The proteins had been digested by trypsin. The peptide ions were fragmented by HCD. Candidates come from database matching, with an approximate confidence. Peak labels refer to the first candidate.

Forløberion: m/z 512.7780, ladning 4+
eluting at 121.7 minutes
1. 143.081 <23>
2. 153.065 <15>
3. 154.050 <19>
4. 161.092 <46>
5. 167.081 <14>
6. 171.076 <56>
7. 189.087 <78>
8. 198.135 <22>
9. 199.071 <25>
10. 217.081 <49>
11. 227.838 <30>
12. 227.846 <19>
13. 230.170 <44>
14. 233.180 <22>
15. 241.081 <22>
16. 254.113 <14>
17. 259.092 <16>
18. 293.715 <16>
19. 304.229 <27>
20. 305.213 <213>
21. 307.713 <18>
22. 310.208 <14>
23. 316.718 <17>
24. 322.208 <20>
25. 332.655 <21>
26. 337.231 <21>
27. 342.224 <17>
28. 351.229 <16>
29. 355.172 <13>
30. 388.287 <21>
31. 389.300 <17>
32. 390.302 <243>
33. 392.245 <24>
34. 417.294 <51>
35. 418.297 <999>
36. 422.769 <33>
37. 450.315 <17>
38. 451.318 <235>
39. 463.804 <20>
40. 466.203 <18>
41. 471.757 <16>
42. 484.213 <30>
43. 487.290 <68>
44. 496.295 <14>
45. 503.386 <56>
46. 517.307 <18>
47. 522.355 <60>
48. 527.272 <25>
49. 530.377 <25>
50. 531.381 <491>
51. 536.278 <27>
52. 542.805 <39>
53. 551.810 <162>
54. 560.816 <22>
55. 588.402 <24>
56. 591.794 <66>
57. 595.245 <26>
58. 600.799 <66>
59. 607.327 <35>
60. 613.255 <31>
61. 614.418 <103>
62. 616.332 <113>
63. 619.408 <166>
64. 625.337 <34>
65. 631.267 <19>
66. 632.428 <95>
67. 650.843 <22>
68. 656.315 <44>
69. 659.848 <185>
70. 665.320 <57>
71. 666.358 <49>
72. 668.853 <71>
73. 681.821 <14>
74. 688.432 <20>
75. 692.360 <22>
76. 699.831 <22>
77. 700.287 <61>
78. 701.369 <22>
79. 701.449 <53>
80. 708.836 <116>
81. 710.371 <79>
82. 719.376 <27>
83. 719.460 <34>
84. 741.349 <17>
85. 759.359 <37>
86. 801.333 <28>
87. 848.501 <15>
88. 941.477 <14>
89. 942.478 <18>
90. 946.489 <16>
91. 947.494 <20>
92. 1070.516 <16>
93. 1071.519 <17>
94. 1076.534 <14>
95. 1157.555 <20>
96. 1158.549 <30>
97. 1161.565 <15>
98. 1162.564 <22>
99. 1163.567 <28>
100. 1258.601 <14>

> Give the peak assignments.
- 451.32: y1
- 522.36: y2
- 619.41: y3
- 310.21: y3^2+
- 471.76: y5^2+
- 536.28: y6^2+
- 600.80: y7^2+
- 665.32: y8^2+
- 708.84: y9^2+
- 759.36: y10^2+
- 418.30: b1
- 531.38: b2
- 632.43: b3
- 719.46: b4
- 848.50: b5
- 688.43: y4-98
- 422.77: y5-98^2+
- 487.29: y6-98^2+
- 527.27: y6-18^2+
- 551.81: y7-98^2+
- 591.79: y7-18^2+
- 616.33: y8-98^2+
- 656.32: y8-18^2+
- 659.85: y9-98^2+
- 699.83: y9-18^2+
- 710.37: y10-98^2+
- 614.42: b3-18
- 701.45: b4-18
- 666.36: b9-98^2+
- 390.30: a1
- 503.39: a2
- 161.09: TS-28 internal
- 171.08: TS-18 internal
- 189.09: TS internal
- 199.07: SE-18 internal
- 217.08: SE internal
- 241.08: EE-18 internal
- 259.09: EE internal
- 305.21: whole tag

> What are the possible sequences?
[TMTpro]-LITSEEERS[Phospho]PAK[TMTpro], 0.99

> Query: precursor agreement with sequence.
The theoretical m/z is 512.7785, which gives an error of -0.9 ppm.

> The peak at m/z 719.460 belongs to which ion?
Ion b4 is the peak at m/z 719.460: the first 4 residues (LITS), charge 1+.

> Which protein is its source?
TP53-binding protein 1 (TP53BP1, Q12888), residues 1670 to 1681.

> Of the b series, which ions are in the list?
b1, b2, b3, b4 and b5.